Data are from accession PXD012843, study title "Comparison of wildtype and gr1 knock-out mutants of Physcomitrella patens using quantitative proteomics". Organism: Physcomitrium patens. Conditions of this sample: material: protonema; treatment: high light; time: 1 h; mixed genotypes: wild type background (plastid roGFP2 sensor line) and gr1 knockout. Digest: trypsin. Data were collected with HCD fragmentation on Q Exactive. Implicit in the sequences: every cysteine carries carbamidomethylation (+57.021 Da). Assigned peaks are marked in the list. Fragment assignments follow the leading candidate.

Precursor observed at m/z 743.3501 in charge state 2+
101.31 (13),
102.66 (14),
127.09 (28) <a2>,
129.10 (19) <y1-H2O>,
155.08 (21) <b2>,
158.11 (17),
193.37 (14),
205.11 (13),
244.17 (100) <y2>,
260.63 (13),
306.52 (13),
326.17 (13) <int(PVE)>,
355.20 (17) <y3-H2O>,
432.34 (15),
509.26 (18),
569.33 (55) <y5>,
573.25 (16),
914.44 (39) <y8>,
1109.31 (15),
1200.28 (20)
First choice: GPGSCITEDPVEPK, fairly confident
Calculated monoisotopic mass: 1484.6817 Da
Precursor error: +2.6 ppm
Matched intensity: 62%
Cleavages seen: 4 of 13
Protein: Plastocyanin-like domain-containing protein (LOC112273318, A0A2K1IW34)
Protein positions: 503-516
Observed mass: 1484.686 Da
Order not shown by the fragments: G1-P2, G3-I6, T7-D9, P10-E12, P13-K14